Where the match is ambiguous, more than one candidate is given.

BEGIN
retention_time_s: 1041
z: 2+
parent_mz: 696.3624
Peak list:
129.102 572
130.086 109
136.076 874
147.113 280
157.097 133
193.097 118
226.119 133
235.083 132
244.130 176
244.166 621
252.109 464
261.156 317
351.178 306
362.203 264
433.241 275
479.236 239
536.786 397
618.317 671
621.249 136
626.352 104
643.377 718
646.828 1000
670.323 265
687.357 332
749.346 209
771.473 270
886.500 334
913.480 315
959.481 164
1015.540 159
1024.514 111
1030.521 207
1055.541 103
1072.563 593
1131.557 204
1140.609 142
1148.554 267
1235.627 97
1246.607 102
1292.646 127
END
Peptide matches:
#1 NHVQPIGMGVDPK (confidence 0.90)
Mass error: +5.4 ppm | Explained intensity: 32% | Bond coverage: 5 of 12 | From protein: Pyruvate dehydrogenase E1 component subunit alpha (pdhA, F0REB7) | Residues: 69-81 | Precursor neutral mass: 1390.710 Da
Interpreted peaks: y1-18 129.102 | y1-17 130.086 | y1 147.113 | b2-17 235.083 | y2 244.166 | b2 252.109 | b3 351.178 | b4 479.236 | prec-18^2 687.357 | y9 913.480 | y10-17 1024.514 | y11 1140.609 | b11 1148.554

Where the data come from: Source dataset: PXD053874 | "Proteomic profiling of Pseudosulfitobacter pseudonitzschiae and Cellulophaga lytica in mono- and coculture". The study's record names Cellulophaga lytica and Pseudosulfitobacter pseudonitzschiae. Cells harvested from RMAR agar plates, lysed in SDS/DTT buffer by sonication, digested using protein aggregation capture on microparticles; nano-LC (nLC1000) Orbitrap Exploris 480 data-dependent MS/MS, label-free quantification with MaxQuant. Sample conditions: material: cells from agar colonies; medium: RMAR agar (1.2% agar). The protease here was trypsin. MS2 spectra: HCD, acquired on Orbitrap Exploris 480.